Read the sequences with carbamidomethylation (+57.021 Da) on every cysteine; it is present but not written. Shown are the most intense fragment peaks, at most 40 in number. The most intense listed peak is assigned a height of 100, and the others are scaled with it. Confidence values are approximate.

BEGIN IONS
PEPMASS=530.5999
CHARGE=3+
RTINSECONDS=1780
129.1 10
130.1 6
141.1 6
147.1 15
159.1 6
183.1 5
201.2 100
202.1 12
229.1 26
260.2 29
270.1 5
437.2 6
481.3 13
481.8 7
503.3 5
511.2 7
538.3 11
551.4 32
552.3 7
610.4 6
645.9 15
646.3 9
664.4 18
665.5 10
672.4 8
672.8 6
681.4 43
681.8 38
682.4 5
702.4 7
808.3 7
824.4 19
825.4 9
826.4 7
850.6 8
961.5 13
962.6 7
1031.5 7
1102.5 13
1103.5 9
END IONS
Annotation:
m/z 147.1: y1
m/z 260.2: y2
m/z 503.3: y5
m/z 824.4: y8
m/z 961.5: y9
m/z 481.3: y9^2
m/z 538.3: y10^2
m/z 645.9: y12^2
m/z 681.4: y13^2
m/z 229.1: b2
m/z 129.1: y1-18
m/z 672.4: y13-18^2
m/z 201.2: a2
m/z 825.4: y8+i
m/z 962.6: y9+i
Peptide: DLASELHGYTGADIK
Confidence in the match: very strong, 99%
Modifications: none | Formula: C69H108N18O25 | Monoisotopic mass: 1588.7733 Da | Precursor error: +2.9 ppm | Bonds covered: 8 of 14 | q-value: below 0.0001 | From protein: AAA family ATPase, CDC48 subfamily (Nmar_1223, A9A5W4) | Protein positions: 373-387

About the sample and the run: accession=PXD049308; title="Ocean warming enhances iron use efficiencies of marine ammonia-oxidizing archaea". Organism: Nitrosopumilus maritimus SCM1. Experimental condition: strain: SCM1; material: whole cells; medium: trace metal clean medium with 1 mM ammonia. Proteins were cut into peptides with trypsin. Tandem mass spectra were obtained on Orbitrap Fusion. Expect fragment mass errors of up to 0.5 m/z.